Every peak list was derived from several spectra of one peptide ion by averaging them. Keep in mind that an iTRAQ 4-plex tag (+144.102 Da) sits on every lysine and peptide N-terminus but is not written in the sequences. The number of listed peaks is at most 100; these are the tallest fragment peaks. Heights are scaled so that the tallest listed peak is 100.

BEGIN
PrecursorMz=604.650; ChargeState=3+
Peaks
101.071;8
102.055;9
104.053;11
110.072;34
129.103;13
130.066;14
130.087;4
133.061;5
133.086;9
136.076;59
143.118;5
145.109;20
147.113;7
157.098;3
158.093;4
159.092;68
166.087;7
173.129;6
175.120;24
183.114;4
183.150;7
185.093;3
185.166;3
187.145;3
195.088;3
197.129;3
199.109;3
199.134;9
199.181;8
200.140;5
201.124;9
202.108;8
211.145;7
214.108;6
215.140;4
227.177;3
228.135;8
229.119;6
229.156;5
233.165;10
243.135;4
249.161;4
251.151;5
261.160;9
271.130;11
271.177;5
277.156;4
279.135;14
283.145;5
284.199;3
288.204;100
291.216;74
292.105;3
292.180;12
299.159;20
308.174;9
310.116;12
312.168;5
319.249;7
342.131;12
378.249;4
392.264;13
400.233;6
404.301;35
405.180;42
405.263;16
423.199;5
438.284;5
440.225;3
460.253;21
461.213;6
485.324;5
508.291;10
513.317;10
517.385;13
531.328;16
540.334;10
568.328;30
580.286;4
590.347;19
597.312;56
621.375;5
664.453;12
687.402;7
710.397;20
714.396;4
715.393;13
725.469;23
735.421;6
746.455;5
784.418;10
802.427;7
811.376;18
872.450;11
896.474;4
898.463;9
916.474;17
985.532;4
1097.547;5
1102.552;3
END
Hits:
1. FLYFSNWLHGDLR: very strong, 99%
Formula: C85[13C]3H122N21[15N]O20
Calculated mass: 1810.9277 Da
Bond coverage: 11 of 12
Residues the ladder does not order: G10-D11
What each peak is: y1 at 175.120; y2 at 288.204; y4 at 460.253; y5 at 597.312; y5(2+) at 299.159; y6 at 710.397; y7 at 896.474; y9 at 1097.547; b1 at 292.180; b2 at 405.263; b3 at 568.328; b4 at 715.393; b5 at 802.427; b6 at 916.474; b7 at 1102.552; y1-17 at 158.093; y2-17 at 271.177; y5-17 at 580.286; y7-17(2+) at 440.225; b5-18 at 784.418; b6-18 at 898.463; a3 at 540.334; a4 at 687.402; int(HG) at 195.088; int(DL-28) at 201.124; int(DL) at 229.119; int(LY-28) at 249.161; int(LH) at 251.151; int(LY) at 277.156; int(LHG) at 308.174; int(HGD) at 310.116; int(LHGD) at 423.199; H immonium at 110.072; Y immonium at 136.076; W immonium at 159.092; intact tag at 145.109

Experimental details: The specimen is from Plasmodium falciparum. For these spectra the fragmentation method was HCD.